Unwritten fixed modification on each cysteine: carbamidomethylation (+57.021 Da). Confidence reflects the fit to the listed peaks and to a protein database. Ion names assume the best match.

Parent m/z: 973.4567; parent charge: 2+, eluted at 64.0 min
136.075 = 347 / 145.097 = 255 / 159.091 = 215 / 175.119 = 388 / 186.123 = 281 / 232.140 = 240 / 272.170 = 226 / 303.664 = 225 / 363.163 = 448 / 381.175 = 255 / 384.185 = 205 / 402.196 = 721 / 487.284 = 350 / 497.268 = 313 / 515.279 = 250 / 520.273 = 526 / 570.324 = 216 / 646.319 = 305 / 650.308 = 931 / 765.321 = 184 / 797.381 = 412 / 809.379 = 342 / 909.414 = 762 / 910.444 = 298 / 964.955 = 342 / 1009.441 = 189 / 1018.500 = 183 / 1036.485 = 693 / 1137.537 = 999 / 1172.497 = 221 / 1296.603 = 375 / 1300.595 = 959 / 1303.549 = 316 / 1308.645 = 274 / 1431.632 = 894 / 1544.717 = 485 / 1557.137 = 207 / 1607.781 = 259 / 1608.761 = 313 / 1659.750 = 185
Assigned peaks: no assignments
Proposed peptide: unassigned
Neutral mass: 1944.899 Da

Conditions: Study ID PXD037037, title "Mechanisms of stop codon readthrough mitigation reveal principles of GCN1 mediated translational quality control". Species listed for the study: Caenorhabditis elegans and Homo sapiens. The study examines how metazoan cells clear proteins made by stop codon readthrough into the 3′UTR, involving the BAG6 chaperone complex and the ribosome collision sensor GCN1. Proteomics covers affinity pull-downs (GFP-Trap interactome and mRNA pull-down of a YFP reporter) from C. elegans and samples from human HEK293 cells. Proteolysis was carried out with trypsin. Instrument: Q Exactive HF; fragmentation: HCD.